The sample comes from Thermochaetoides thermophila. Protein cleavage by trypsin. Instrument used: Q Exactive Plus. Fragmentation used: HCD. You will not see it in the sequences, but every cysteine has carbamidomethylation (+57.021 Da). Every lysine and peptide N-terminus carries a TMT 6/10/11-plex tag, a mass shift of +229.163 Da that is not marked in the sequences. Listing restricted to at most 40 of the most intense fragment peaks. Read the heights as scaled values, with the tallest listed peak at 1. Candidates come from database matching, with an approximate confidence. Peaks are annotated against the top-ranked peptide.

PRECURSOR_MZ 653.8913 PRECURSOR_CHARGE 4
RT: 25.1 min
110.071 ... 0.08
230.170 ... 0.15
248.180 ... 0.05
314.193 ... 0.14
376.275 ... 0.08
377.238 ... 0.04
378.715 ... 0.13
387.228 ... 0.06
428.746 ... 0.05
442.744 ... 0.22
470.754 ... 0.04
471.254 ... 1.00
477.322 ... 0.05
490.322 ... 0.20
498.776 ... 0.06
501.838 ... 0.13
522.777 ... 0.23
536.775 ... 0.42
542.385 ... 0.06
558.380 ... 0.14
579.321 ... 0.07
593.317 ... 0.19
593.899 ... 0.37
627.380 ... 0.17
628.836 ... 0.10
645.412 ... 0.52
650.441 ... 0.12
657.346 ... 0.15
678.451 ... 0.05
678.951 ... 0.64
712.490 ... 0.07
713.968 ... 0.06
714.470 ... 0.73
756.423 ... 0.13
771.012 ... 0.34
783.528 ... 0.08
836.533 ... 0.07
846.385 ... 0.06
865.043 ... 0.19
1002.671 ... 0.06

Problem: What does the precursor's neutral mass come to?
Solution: 2611.536 Da [(m/z − 1.00728) × 4].

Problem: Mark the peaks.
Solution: 376.275 is y1 +K, 477.322 is y2 +T, 645.412 is y4 +PA, 1002.671 is y5 +K, 501.838 is y5²⁺, 558.380 is y6²⁺ +I, 593.899 is y7²⁺ +A, 650.441 is y8²⁺ +I, 678.951 is y9²⁺ +G, 714.470 is y10²⁺ +A, 771.012 is y11²⁺ +L, 836.533 is y12²⁺ +M, 865.043 is y13²⁺ +G, 377.238 is b1 +F, 490.322 is b2 +I, 627.380 is b3 +H, 314.193 is b3²⁺, 756.423 is b4 +E, 378.715 is b4²⁺, 442.744 is b5²⁺ +Q, 471.254 is b6²⁺ +G, 536.775 is b7²⁺ +M, 593.317 is b8²⁺ +L, 628.836 is b9²⁺ +A, 657.346 is b10²⁺ +G, 542.385 is internal AIK, 110.071 is Imm-H, 230.170 is cleaved tag

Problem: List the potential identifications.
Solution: FIHEQGMLAGIAIKPATK
Confidence in the match: very strong, 99%
Competing matches: -

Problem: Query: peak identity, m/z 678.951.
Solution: The peak at m/z 678.951 comes from y9²⁺, that is, the last 9 residues (GIAIKPATK), charge 2+.

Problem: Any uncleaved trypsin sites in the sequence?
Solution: The peptide contains none.

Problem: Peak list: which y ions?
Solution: y1, y2, y4, y5, y6, y7, y8, y9, y10, y11, y12 and y13.